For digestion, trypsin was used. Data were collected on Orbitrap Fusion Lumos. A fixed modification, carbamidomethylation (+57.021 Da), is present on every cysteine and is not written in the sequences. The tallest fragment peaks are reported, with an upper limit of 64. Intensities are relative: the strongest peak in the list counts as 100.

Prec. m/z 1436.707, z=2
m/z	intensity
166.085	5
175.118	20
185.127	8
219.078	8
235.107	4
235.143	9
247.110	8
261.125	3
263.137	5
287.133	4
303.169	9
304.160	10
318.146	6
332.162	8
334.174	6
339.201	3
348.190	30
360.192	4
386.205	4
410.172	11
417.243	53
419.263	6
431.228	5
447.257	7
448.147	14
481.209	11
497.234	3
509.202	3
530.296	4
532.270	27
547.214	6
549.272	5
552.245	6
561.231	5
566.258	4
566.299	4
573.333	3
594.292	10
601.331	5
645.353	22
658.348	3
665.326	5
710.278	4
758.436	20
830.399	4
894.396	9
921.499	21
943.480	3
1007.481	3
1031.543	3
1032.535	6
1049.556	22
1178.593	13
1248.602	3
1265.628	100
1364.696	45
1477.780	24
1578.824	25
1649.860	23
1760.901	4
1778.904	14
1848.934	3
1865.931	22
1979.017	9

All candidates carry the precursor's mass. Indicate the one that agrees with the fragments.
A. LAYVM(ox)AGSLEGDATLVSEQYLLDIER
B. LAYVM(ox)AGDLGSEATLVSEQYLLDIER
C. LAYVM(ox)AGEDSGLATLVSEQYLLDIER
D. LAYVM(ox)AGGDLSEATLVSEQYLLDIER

D, which is LAYVM(ox)AGGDLSEATLVSEQYLLDIER. Totals of matched b and y ions: 20 for A, 22 for B, 19 for C and 24 for D.

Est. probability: 99%
Fragment ions:
* 175.118 = y1
* 304.160 = y2
* 417.243 = y3
* 532.270 = y4
* 645.353 = y5
* 758.436 = y6
* 921.499 = y7
* 1049.556 = y8
* 1178.593 = y9
* 1265.628 = y10
* 1364.696 = y11
* 1477.780 = y12
* 1578.824 = y13
* 1649.860 = y14
* 1778.904 = y15
* 1865.931 = y16
* 1979.017 = y17
* 185.127 = b2
* 348.190 = b3
* 447.257 = b4
* 594.292 = b5
* 665.326 = b6
* 894.396 = b9
* 1007.481 = b10
* 287.133 = y2-NH3
* 1031.543 = y8-H2O
* 1032.535 = y8-NH3
* 1248.602 = y10-NH3
* 1760.901 = y15-H2O
* 530.296 = b5-CH4SO
* 601.331 = b6-CH4SO
* 658.348 = b7-CH4SO
* 830.399 = b9-CH4SO
* 943.480 = b10-CH4SO
* 419.263 = a4
* 566.299 = a5
* 219.078 = internal M(ox)A
* 235.107 = internal AY
* 235.143 = internal YV-CO
* 247.110 = internal VM(ox)
* 263.137 = internal YV
* 318.146 = internal VM(ox)A
* 334.174 = internal AYV
* 410.172 = internal YVM(ox)
* 481.209 = internal AYVM(ox)